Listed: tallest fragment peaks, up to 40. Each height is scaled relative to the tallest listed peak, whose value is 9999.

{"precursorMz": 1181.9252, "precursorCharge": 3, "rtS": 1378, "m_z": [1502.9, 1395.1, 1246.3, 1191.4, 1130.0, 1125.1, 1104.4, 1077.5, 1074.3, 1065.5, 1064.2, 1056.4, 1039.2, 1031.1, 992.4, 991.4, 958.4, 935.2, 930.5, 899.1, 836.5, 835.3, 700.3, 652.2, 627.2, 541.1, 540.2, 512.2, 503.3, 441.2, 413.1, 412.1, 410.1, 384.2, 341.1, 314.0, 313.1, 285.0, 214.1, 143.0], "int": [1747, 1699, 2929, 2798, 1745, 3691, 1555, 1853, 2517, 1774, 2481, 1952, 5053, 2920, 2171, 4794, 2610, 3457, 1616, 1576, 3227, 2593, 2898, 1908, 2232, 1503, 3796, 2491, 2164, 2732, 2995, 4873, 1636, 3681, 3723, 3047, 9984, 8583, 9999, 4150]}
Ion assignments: b2 (143.0) | b3 (214.1) | a4 (285.0) | b4 (313.1) | a5 (384.2) | b5 (412.1) | y5 (503.3) | a6 (512.2) | b6 (540.2) | b6 M+1 (541.1) | b7 (627.2) | y15++ (700.3) | y9 (835.3) | y20-H2O++ (899.1) | y30+++ (930.5) | y21++ (958.4) | y11 (991.4) | y11 M+1 (992.4) | b23-H2O++ (1064.2) | y24-NH3++ or y24-H2O++ (1065.5) | y24++ (1074.3) | y12 (1104.4) | y25++ (1125.1) | y13 (1191.4) | y27++ (1246.3) | y30++ (1395.1) | y32++ (1502.9)
Ranked matches:
1. AAAVVQSQGQLQDTSGSTGSSALHASLGVGSTSLGASR, probability 0.90
PTMs: none | Molecular formula: C144H243N47O57 | Error: -0.7 ppm | Matched intensity: 72% | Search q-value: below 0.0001 | Protein match: Ankyrin repeat and LEM domain-containing protein 2 homolog (Ankle2, Q8MQX9) | Residues: 885-922 | Organism: Drosophila melanogaster | Observed mass: 3542.754 Da | Stretches of unproven order: G9-L11, Q12-D13, S15-S17, T18-L23, H24-A25, G28-V29, G30-S33, L34-R38

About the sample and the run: Species in the dataset: Drosophila melanogaster and Homo sapiens. Sample details: strain: S2. Proteins were subjected to digestion with trypsin. Spectra were acquired on Orbitrap Fusion. The fragment scans are low resolution (about ±0.5 m/z).